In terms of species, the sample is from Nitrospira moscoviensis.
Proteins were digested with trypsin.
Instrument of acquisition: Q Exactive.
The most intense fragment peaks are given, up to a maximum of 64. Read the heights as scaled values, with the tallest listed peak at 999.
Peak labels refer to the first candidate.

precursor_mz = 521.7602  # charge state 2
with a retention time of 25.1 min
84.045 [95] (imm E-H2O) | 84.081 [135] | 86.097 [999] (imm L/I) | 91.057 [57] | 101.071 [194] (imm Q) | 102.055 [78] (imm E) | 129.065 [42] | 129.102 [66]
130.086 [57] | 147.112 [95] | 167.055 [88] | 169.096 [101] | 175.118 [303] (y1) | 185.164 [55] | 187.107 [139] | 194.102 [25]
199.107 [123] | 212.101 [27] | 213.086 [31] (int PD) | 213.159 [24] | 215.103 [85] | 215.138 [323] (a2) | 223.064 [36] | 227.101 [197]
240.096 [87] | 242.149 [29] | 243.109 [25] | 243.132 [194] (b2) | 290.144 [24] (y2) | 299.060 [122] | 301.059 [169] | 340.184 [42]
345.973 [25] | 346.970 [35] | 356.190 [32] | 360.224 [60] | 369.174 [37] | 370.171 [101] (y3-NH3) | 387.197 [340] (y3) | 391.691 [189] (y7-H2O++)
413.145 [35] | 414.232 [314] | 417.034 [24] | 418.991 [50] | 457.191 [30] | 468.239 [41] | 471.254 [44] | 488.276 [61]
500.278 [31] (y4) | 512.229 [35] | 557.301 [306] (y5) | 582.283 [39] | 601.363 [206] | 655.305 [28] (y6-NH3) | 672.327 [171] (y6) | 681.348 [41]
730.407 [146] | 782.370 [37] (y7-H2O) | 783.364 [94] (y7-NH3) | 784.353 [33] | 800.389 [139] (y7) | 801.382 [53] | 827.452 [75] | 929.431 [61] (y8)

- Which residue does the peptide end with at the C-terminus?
  R, arginine.

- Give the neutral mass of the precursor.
  Using (m/z − 1.00728) × 2, the mass is 1041.506 Da.

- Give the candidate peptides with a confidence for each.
  IEQN[Deamidated]GLPDR
Confidence: confident

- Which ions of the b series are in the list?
  b2.

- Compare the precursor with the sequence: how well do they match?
  Computed m/z 521.7618, giving -3.1 ppm error.

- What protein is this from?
  Transcriptional regulator, MarR family (NITMOv2_3818, A0A0K2GGW6), residues 7 to 15.